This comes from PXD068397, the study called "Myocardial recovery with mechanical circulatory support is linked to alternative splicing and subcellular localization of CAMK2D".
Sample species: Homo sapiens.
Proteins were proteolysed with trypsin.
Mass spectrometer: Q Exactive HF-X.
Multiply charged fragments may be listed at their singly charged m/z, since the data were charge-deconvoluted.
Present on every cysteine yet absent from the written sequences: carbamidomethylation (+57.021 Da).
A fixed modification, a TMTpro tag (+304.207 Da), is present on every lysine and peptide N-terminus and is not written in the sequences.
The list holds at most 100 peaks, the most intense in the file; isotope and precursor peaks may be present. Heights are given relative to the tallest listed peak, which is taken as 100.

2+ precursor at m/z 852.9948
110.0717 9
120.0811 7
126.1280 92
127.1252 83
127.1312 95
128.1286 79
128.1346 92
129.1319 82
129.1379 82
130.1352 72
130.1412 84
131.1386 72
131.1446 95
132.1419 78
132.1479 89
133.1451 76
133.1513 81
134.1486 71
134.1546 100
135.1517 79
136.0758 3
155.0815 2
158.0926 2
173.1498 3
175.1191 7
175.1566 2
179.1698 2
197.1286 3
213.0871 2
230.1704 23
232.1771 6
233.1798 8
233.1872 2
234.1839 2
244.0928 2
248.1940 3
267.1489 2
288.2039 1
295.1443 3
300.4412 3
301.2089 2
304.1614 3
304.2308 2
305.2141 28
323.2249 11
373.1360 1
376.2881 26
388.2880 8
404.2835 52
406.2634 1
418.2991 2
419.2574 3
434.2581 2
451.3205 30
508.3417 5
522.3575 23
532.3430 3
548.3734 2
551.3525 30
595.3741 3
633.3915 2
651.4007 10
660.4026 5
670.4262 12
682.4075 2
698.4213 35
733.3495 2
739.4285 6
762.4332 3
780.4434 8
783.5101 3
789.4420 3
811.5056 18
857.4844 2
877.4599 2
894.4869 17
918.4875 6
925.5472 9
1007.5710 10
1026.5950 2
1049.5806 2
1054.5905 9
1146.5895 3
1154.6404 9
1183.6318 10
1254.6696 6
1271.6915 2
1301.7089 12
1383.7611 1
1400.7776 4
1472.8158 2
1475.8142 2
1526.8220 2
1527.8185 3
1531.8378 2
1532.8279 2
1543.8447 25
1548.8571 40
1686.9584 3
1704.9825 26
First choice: VFFINEEAK
Confidence: confident, 99%
Close rivals: nothing close
Precursor mass error: +0.4 ppm | Share of listed intensity explained: 89% | Bond coverage: 8 of 8 | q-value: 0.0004 | Organism: Homo sapiens | Order not fixed by the main ion series: none
Fragment annotation: 451.3205 = y1, 522.3575 = y2, 651.4007 = y3, 780.4434 = y4, 894.4869 = y5, 1007.5710 = y6, 1154.6404 = y7, 1301.7089 = y8, 404.2835 = b1, 551.3525 = b2, 698.4213 = b3, 811.5056 = b4, 925.5472 = b5, 1054.5905 = b6, 1183.6318 = b7, 1254.6696 = b8, 633.3915 = y3-18, 762.4332 = y4-18, 877.4599 = y5-17, 376.2881 = a1, 670.4262 = a3, 783.5101 = a4, 1026.5950 = a6, 1704.9825 = prec, 244.0928 = internal-NE, 267.1489 = internal-FF-28, 295.1443 = internal-FF, 373.1360 = internal-NEE, 120.0811 = imm(F), 305.2141 = whole tag, 126.1280 = tag reporter, 127.1252 = tag reporter, 127.1312 = tag reporter, 128.1286 = tag reporter, 128.1346 = tag reporter, 129.1319 = tag reporter, 129.1379 = tag reporter, 130.1352 = tag reporter, 130.1412 = tag reporter, 131.1386 = tag reporter, 131.1446 = tag reporter, 132.1419 = tag reporter, 132.1479 = tag reporter, 133.1451 = tag reporter, 133.1513 = tag reporter, 134.1486 = tag reporter, 134.1546 = tag reporter, 135.1517 = tag reporter